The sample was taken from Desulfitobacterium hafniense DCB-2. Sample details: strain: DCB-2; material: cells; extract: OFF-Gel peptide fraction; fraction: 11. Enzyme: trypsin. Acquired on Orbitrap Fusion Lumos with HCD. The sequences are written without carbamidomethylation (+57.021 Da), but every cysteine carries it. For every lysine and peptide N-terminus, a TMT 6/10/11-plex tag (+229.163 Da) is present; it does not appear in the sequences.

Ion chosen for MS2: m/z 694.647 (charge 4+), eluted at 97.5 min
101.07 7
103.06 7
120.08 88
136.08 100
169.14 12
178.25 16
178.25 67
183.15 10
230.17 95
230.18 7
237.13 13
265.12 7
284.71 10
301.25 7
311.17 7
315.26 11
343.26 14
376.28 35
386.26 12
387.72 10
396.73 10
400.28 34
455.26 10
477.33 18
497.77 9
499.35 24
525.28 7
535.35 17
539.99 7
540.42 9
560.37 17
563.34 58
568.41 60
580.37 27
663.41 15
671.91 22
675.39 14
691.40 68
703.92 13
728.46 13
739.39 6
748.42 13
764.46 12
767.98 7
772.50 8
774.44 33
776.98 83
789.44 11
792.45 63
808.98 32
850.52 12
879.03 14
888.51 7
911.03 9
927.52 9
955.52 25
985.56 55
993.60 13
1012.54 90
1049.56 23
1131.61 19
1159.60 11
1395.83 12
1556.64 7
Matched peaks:
- 376.28: y1+ +K
- 477.33: y2+ +T
- 739.39: y4+ +DM(+15.99)
- 1049.56: y7+ +PVN
- 525.28: y7++
- 703.92: y8++ +K
- 808.98: y10++ +PL
- 911.03: y12++ +GF
- 343.26: b1+ +L
- 400.28: b2+ +G
- 563.34: b3+ +Y
- 691.40: b4+ +Q
- 792.45: b5+ +T
- 955.52: b6+ +Y
- 1012.54: b7+ +G
- 1159.60: b8+ +F
- 560.37: y3-CH4SO+
- 675.39: y4-CH4SO+
- 789.44: y5-CH4SO+
- 888.51: y6-CH4SO+
- 985.56: y7-CH4SO+
- 671.91: y8-CH4SO++
- 776.98: y10-CH4SO++
- 879.03: y12-CH4SO++
- 774.44: b5-H2O+
- 315.26: a1+
- 535.35: a3+
- 663.41: a4+
- 764.46: a5+
- 927.52: a6+
- 1131.61: a8+
- 237.13: internal TY-CO
- 265.12: internal TY
- 311.17: internal PVN
- 568.41: internal PLK
- 101.07: immonium Q
- 120.08: immonium F
- 136.08: immonium Y
- 230.17: intact tag
Best candidate: LGYQTYGFPLKPVNDM(+15.99)TK
Conf.: almost certain
Formula: C120[13C]12H206N25[15N]3O34S; Monoisotopic mass: 2774.5286 Da; Backbone bonds with an ion: 13 of 17; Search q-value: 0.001; Organism: Desulfitobacterium hafniense; Neutral mass: 2774.559 Da